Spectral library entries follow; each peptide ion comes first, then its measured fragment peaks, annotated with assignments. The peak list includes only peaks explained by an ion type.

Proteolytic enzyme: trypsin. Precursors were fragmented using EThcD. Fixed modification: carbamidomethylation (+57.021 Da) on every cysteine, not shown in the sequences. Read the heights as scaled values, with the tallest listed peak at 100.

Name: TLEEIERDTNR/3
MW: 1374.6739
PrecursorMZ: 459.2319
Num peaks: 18
187.144 22 a2
215.139 38 b2
374.190 15 z3
375.198 16 z3+H
453.224 15 p-H2O³⁺
508.747 41 z8²⁺
516.756 40 y8²⁺
581.277 100 y9²⁺
629.810 15 z10²⁺
645.317 41 z5
732.376 42 c6
774.358 12 z6
888.476 42 c7
1003.501 44 c8
1016.483 15 z8
1017.489 17 z8+H
1104.554 15 c9
1218.592 35 c10
ID confidence: confident, 99%

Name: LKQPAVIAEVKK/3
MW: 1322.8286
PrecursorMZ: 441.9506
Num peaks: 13
129.102 19 y1-H2O
242.186 16 b2
259.213 32 c2
484.324 15 c4
487.301 32 z4
555.363 30 c5
558.338 39 z5
597.881 100 c11²⁺
767.516 38 c7
770.490 40 z7
838.553 43 c8
967.597 42 c9
1066.652 100 c10
ID confidence: confident, 99%